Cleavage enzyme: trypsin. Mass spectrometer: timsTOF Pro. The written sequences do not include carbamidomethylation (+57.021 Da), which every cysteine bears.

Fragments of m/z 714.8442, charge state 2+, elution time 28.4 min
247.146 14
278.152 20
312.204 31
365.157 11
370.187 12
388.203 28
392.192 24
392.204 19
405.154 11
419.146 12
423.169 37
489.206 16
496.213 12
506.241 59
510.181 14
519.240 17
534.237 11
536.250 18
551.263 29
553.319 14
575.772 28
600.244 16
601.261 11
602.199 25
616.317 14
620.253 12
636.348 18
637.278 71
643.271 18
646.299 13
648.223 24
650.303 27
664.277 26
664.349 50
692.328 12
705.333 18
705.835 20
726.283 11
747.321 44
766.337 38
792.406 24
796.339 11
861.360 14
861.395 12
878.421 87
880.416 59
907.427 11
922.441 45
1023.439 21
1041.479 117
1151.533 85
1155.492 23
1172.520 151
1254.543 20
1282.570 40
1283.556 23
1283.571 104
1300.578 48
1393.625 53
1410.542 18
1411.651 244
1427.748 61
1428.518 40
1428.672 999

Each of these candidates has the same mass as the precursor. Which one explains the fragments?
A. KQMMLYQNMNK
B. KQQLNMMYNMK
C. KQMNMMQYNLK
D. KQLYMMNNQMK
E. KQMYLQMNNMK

(E)
Matched fragment ions of the b and y series: 8 for A, 7 for B, 5 for C, 6 for D and 15 for E.

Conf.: 0.99
Ions assigned:
278.152: y2 +MK
392.192: y3 +N
506.241: y4 +N
637.278: y5 +M
878.421: y7 +LQ
1041.479: y8 +Y
1172.520: y9 +M
1300.578: y10 +Q
388.203: b3 +KQM
551.263: b4 +Y
664.349: b5 +L
792.406: b6 +Q
519.240: b8++ +MN
1151.533: b9 +N
1282.570: b10 +M
489.206: y4-NH3
620.253: y5-NH3
861.395: y7-NH3
1155.492: y9-NH3
1283.556: y10-NH3
370.187: b3-H2O
534.237: b4-NH3
636.348: a5
705.835: precursor-H2O++
1428.672: precursor
423.169: internal QMY
536.250: internal QMYL